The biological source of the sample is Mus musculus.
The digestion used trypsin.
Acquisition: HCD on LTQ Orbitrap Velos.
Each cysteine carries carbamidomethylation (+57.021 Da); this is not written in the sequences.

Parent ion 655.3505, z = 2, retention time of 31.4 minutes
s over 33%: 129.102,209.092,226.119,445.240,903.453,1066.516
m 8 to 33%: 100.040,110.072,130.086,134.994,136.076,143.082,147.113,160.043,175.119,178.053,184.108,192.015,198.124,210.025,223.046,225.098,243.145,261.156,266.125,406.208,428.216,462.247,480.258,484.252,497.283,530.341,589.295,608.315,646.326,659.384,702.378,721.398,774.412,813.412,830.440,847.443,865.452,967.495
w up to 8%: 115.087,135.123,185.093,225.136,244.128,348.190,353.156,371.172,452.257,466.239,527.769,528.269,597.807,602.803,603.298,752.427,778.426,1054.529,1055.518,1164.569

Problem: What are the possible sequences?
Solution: AALSHQLGSPSNK
Conf.: fairly confident, 90%

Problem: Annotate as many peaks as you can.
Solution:
H immonium: 110.072
a2: 115.087
y1-H2O: 129.102
y1-NH3: 130.086
b2: 143.082
y1: 147.113
y2-H2O: 243.145
y2-NH3: 244.128
y2: 261.156
y3: 348.190
internal-SHQ: 353.156
y4-NH3: 428.216
y4: 445.240
b5-H2O: 462.247
internal-LSHQ: 466.239
b5: 480.258
y9^2+: 484.252
y10^2+: 527.769
y10^2+ iso1: 528.269
y6: 589.295
b6: 608.315
y7: 702.378
b7: 721.398
b8: 778.426
y8-NH3: 813.412
y8: 830.440
b9-H2O: 847.443
b9: 865.452
y9: 967.495
y10: 1054.529

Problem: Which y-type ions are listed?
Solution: y1, y2, y3, y4, y6, y7, y8, y9 and y10.

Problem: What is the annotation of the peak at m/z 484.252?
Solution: What appears at m/z 484.252 is y9^2+, namely the last 9 residues (HQLGSPSNK), charge 2+.